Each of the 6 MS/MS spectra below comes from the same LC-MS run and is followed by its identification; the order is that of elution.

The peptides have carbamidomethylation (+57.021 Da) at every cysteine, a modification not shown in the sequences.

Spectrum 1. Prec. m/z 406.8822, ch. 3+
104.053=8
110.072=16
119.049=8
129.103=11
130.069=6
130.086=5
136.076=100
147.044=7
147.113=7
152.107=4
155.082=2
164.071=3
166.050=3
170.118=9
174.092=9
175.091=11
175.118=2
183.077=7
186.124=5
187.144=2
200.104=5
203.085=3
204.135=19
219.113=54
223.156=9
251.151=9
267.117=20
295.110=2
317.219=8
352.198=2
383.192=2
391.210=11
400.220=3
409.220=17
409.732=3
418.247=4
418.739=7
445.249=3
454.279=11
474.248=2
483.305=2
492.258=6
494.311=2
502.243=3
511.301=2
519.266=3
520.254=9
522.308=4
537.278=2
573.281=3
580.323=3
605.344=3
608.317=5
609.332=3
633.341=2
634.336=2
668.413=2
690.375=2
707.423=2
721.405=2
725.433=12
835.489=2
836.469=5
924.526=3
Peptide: YMAQGK(hib)HIGK - 90%
Molecular formula: C54H87N15O15S; Explained intensity: 61%; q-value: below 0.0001; Protein: Fatty acid synthase (Fasn, P19096); Protein's organism: Mus musculus; Observed mass: 1217.625 Da; Order not fixed by the main ion series: Y1-M2, A3-Q4
Explained peaks:
ion	m/z
y1	147.113
y2	204.135
y3	317.219
y4	454.279
y5	668.413
y6	725.433
y8	924.526
b2	295.110
y1-H2O	129.103
y1-NH3	130.086
y2-H2O	186.124
y7-NH3	836.469
y7-NH3(2+)	418.739
a2	267.117
internal MA-CO	175.091
internal AQ	200.104
internal MA	203.085
internal HI-CO	223.156
internal HI	251.151
internal K(hib)H	352.198
internal QGK(hib)	400.220
internal GK(hib)H	409.220
internal GK(hib)HI	522.308
internal QGK(hib)H	537.278
immonium M	104.053
immonium H	110.072
immonium Y	136.076

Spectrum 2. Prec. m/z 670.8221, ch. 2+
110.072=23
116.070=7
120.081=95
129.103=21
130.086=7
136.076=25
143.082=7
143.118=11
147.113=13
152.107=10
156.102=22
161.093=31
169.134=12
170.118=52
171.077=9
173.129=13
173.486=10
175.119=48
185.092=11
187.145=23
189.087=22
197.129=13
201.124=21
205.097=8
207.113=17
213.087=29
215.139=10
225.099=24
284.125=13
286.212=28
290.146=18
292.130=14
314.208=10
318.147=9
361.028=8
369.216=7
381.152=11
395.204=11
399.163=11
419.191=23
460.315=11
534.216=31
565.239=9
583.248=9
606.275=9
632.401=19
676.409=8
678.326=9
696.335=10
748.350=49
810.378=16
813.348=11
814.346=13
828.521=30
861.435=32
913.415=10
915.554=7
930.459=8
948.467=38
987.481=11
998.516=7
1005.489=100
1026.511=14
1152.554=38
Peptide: TSFGSLK(hib)DEDR - 90%
Molecular formula: C56H89N15O23; Explained intensity: 49%; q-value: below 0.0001; Protein: NADH dehydrogenase [ubiquinone] flavoprotein 1, mitochondrial (Ndufv1, Q91YT0); Protein's organism: Mus musculus; Observed mass: 1339.630 Da; Order not fixed by the main ion series: T1-S2
Explained peaks:
ion	m/z
y1	175.119
y2	290.146
y3	419.191
y4	534.216
y5	748.350
y6	861.435
y7	948.467
y8	1005.489
y9	1152.554
b2	189.087
y7-H2O	930.459
y8-H2O	987.481
b2-H2O	171.077
b3-H2O	318.147
a2	161.093
internal SL-CO	173.129
internal SL	201.124
internal FG	205.097
internal SFG	292.130
immonium F	120.081

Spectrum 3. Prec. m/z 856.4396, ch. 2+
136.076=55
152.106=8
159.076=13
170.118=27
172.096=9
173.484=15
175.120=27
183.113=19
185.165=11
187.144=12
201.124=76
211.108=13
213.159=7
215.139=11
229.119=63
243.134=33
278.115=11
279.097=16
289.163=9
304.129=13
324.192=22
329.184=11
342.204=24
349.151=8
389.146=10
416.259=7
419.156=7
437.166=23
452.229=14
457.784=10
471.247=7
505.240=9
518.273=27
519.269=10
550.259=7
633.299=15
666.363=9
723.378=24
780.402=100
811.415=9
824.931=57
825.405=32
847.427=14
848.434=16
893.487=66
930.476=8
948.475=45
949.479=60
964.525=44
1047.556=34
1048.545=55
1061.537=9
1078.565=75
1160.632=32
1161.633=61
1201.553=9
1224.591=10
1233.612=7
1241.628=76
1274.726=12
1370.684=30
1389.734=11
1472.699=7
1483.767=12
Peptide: EVLEYNALGGK(hib)YNR - 90%
Molecular formula: C76H118N20O25; Explained intensity: 55%; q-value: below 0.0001; Protein: Farnesyl pyrophosphate synthase (Fdps, Q920E5); Protein's organism: Mus musculus; Observed mass: 1710.865 Da; Order not fixed by the main ion series: E1-V2
Explained peaks:
ion	m/z
y1	175.120
y2	289.163
y3	452.229
y4	666.363
y5	723.378
y6	780.402
y7	893.487
y8	964.525
y9	1078.565
y10	1241.628
y11	1370.684
y12	1483.767
b2	229.119
b3	342.204
b4	471.247
y9-NH3	1061.537
y10-NH3	1224.591
b2-H2O	211.108
b3-H2O	324.192
a2	201.124
precursor-H2O(2+)	847.427
internal VL-CO	185.165
internal VL	213.159
internal LE-CO	215.139
internal LE	243.134
internal YN	278.115
internal GGK(hib)	329.184
internal YNA	349.151
immonium Y	136.076

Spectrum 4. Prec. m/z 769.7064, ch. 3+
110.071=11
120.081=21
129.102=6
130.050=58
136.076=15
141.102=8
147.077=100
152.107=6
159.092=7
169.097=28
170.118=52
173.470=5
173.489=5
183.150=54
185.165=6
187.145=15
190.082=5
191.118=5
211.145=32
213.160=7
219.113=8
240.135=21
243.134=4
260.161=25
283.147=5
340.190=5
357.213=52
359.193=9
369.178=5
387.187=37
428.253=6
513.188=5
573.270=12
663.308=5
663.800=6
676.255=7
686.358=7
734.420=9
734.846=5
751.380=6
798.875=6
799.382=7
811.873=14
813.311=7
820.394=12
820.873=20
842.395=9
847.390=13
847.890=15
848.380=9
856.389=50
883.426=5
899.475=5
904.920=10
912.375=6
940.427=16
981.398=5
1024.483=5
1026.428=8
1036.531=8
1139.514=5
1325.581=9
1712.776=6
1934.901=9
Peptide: DGK(hib)WLNVHYHCSGAPAAPLQ - 90%
Molecular formula: C103H151N29O30S; Explained intensity: 69%; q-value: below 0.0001; Protein: Calcium/calmodulin-dependent protein kinase type II subunit gamma (Camk2g, Q923T9); Protein's organism: Mus musculus; Observed mass: 2306.097 Da; Order not fixed by the main ion series: D1-K3, N6-V7, Y9-G13
Explained peaks:
ion	m/z
y1	147.077
y2	260.161
y3	357.213
y4	428.253
b3	387.187
b4	573.270
b5	686.358
b7	899.475
b8	1036.531
b13(2+)	820.873
b14(2+)	856.389
b15(2+)	904.920
b16(2+)	940.427
b18(2+)	1024.483
y1-NH3	130.050
y2-NH3	243.134
y3-NH3	340.190
b3-H2O	369.178
b13-H2O(2+)	811.873
b14-H2O(2+)	847.390
b14-NH3(2+)	847.890
a3	359.193
internal AP-CO	141.102
internal AP	169.097
internal PL-CO	183.150
internal PL	211.145
internal APA	240.135
immonium H	110.071
immonium Y	136.076
immonium W	159.092

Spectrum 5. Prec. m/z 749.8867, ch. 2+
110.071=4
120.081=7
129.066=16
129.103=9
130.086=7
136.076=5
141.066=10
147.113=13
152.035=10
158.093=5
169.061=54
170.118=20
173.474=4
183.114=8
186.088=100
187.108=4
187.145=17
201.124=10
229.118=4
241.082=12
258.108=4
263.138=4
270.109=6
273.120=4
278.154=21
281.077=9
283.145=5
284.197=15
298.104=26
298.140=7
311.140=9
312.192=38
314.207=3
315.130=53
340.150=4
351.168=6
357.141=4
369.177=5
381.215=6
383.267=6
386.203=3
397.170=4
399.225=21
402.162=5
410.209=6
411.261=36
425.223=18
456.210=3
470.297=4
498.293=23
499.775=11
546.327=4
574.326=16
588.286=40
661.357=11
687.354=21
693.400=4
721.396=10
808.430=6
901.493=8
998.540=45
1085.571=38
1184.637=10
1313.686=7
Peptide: GQEVSPK(hib)VYFMK - 90%
Molecular formula: C69H107N15O20S; Explained intensity: 79%; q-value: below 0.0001; Protein: Ubiquitin carboxyl-terminal hydrolase isozyme L1 (Uchl1, Q9R0P9); Protein's organism: Mus musculus; Observed mass: 1497.759 Da; Order not fixed by the main ion series: G1-Q2
Explained peaks:
ion	m/z
y1	147.113
y2	278.154
y3	425.223
y4	588.286
y5	687.354
y6	901.493
y7	998.540
y7(2+)	499.775
y8	1085.571
y9	1184.637
y10	1313.686
b2	186.088
b3	315.130
y1-H2O	129.103
y1-NH3	130.086
b2-NH3	169.061
b3-NH3	298.104
b4-NH3	397.170
a2	158.093
internal VS	187.108
internal EV-CO	201.124
internal EV	229.118
internal QE	258.108
internal VY	263.138
internal YF-CO	283.145
internal PK(hib)-CO	284.197
internal YF	311.140
internal PK(hib)	312.192
internal K(hib)V	314.207
internal SPK(hib)-H2O	381.215
internal SPK(hib)	399.225
internal VYF	410.209
internal PK(hib)V	411.261
internal VSPK(hib)	498.293
internal PK(hib)VY	574.326
internal PK(hib)VYF	721.396
immonium F	120.081
immonium Y	136.076

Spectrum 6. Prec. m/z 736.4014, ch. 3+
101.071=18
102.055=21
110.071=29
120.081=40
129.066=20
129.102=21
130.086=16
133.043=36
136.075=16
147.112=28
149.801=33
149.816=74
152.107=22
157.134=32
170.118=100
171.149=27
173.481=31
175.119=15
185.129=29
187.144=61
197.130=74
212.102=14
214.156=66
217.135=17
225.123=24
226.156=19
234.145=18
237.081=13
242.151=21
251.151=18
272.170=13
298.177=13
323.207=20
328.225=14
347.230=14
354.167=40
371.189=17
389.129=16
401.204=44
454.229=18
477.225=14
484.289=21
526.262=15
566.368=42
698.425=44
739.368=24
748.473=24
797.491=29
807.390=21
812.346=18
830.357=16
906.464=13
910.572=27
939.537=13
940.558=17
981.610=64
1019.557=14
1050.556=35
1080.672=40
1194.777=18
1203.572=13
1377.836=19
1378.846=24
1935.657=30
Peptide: QIEACGGNPSLVALVK(hib)HLSK - 90%
Molecular formula: C96H163N27O30S; Explained intensity: 39%; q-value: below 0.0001; Protein: Geranylgeranyl pyrophosphate synthase (Ggps1, Q9WTN0); Protein's organism: Mus musculus; Observed mass: 2206.182 Da; Order not fixed by the main ion series: Q1-I2, A4-N8, P9-L11
Explained peaks:
ion	m/z
y1	147.112
y2	234.145
y3	347.230
y4	484.289
y5	698.425
y6	797.491
y7	910.572
y8	981.610
y9	1080.672
y12	1377.836
b2	242.151
b3	371.189
b8	830.357
y1-H2O	129.102
y1-NH3	130.086
b2-NH3	225.123
b3-NH3	354.167
b8-H2O	812.346
a1	101.071
a2	214.156
internal PSL	298.177
immonium E	102.055
immonium H	110.071
immonium C(cam)	133.043
y12 M+1	1378.846

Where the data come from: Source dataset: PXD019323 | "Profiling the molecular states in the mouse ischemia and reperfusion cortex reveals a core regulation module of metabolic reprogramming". Origin (species): Mus musculus. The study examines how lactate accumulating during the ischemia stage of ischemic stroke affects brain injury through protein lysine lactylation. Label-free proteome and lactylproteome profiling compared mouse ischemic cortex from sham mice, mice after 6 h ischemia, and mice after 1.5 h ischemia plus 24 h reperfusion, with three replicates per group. Digestion was done with trypsin. Mass spectrometer Q Exactive Plus, fragmentation HCD.